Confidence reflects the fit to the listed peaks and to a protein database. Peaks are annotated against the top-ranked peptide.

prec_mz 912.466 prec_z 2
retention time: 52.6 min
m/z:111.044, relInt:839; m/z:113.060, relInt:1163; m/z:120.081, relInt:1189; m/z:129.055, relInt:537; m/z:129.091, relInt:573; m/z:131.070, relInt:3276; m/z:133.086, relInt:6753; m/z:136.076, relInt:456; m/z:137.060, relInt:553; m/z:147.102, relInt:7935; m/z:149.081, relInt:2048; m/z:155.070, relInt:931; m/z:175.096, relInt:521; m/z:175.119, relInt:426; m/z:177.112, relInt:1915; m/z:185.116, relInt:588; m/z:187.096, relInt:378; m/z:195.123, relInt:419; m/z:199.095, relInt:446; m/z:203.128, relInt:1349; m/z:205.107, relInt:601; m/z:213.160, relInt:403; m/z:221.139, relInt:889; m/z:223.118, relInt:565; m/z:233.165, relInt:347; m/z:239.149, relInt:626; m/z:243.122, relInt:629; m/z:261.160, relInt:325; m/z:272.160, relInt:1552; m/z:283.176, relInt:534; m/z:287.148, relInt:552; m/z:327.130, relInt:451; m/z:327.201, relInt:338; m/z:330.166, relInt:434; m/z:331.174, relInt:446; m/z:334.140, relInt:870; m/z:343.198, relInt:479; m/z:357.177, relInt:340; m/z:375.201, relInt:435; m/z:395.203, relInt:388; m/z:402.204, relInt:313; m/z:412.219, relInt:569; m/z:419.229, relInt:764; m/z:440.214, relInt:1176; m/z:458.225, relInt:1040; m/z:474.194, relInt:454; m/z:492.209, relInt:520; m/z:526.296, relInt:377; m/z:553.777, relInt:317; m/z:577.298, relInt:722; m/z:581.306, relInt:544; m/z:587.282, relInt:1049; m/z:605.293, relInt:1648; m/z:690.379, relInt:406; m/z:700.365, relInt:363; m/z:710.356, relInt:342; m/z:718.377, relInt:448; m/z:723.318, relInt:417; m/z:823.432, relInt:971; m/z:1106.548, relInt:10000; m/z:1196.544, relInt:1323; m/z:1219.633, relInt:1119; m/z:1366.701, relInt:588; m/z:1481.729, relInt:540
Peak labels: 175.119 -> y1; 395.203 -> y3; 581.306 -> y5; 823.432 -> y7; 1106.548 -> y10; 553.777 -> y10^2+; 1219.633 -> y11; 1366.701 -> y12; 1481.729 -> y13; 272.160 -> b3; 343.198 -> b4; 458.225 -> b5; 605.293 -> b6; 718.377 -> b7; 440.214 -> b5-18; 587.282 -> b6-18; 700.365 -> b7-18; 577.298 -> a6; 690.379 -> a7; 330.166 -> internal-IES; 334.140 -> internal-ADF; 357.177 -> internal-GIAD; 120.081 -> imm. F; 136.076 -> imm. Y
Proposed peptide: TGIADFIPADIESVGYR - almost certain
Mods: none | Theoretical neutral mass: 1822.9101 Da | Intensity explained: 39% | Backbone bonds with an ion: 9 of 16 | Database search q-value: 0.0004 | Measured neutral mass: 1822.917 Da | Specificity: one end was not made by the enzyme | Residues whose order the peaks leave open: T1-I3, P8-D10, I11-E12, S13-V14, G15-Y16

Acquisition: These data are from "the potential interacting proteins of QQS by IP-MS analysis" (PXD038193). The sample under study is from Arabidopsis thaliana. Conditions of this sample: material: anthers; time: flower stage 12-15; genotype: QQS overexpression (35S:QQS-GFP); extract: anti-GFP immunoprecipitation. Proteins were proteolysed with trypsin. Fragment spectra were generated by HCD and measured on LTQ.